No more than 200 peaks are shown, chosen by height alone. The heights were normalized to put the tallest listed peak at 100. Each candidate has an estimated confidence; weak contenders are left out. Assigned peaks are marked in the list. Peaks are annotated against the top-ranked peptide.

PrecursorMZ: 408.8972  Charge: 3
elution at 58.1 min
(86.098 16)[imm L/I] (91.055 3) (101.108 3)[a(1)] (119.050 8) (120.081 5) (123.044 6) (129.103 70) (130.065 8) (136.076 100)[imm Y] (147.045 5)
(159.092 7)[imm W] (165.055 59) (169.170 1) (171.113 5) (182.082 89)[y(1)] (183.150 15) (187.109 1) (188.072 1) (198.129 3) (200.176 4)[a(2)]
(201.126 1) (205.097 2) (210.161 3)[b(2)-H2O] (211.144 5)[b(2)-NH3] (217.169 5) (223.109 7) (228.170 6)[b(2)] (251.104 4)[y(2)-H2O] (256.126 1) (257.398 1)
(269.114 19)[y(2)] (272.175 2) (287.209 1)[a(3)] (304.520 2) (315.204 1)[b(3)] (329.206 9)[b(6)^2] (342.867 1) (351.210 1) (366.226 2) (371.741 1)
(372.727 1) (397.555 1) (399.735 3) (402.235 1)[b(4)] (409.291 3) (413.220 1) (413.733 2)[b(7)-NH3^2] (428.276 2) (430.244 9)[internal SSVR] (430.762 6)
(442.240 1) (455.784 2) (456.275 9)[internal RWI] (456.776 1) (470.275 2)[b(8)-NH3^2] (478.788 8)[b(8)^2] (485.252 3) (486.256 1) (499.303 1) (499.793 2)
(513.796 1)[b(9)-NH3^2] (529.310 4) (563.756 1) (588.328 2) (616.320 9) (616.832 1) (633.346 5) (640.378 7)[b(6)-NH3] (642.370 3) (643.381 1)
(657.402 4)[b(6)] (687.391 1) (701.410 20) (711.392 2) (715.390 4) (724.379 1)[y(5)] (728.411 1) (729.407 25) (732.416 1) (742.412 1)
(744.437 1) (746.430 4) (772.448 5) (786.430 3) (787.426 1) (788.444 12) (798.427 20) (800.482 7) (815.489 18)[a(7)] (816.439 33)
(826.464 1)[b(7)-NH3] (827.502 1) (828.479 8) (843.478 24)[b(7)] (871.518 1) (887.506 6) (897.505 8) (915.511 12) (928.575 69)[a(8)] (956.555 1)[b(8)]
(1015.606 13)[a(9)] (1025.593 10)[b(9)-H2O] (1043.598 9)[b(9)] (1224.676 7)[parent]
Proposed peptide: KVSSVRWISY - 99%
Calculated monoisotopic mass: 1223.6663 Da; Mass error: +2.9 ppm; Backbone bonds with an ion: 8 of 9; From protein: Serine/threonine-protein phosphatase 4 regulatory subunit 1 (PPP4R1, Q8TF05); Position in protein: 793-802; Measured neutral mass: 1223.670 Da; Order not fixed by the main ion series: K1-V2

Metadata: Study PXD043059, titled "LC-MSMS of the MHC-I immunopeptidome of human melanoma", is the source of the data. Sample species: Homo sapiens. The sample: extract: MHC class I immunoprecipitated peptides. Was there a digestion step? No, the peptides were measured without protease treatment. Spectrometer: orbitrap.